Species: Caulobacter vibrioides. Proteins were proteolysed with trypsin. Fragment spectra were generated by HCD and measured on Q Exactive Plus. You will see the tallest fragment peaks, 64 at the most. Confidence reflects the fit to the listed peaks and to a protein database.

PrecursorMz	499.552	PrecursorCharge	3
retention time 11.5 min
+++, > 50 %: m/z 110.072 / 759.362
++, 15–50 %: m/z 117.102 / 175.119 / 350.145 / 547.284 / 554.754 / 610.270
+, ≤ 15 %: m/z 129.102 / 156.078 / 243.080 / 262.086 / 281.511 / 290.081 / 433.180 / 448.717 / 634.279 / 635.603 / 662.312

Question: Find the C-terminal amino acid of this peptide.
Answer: The residue is arginine (R).

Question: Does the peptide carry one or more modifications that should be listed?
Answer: Yes. Modification list: carbamidomethylation on C2.

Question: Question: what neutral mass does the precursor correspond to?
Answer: The calculation (m/z − 1.00728) × 3 returns 1495.634 Da.

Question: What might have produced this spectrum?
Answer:
* VC[Carbamidomethyl]EPDHPDAETAR (99%)

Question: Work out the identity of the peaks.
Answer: 175.119 -> y1, 547.284 -> y5, 662.312 -> y6, 759.362 -> y7, 448.717 -> y8^2+, 554.754 -> y10^2+, 610.270 -> y11-18^2+, 262.086 -> C[Carbamidomethyl]E-28 internal, 290.081 -> C[Carbamidomethyl]E internal, 350.145 -> PDH internal, 110.072 -> imm(H)

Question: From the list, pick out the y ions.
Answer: y1, y5, y6, y7, y8 and y10.

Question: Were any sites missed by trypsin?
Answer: No site was missed.

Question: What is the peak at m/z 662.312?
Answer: mz=662.312; ion=y6; description=the last 6 residues (DAETAR), charge 1+

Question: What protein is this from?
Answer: Ribosomal large subunit pseudouridine synthase C (CCNA_01343, A0A0H3C7P0), residues 150 to 162.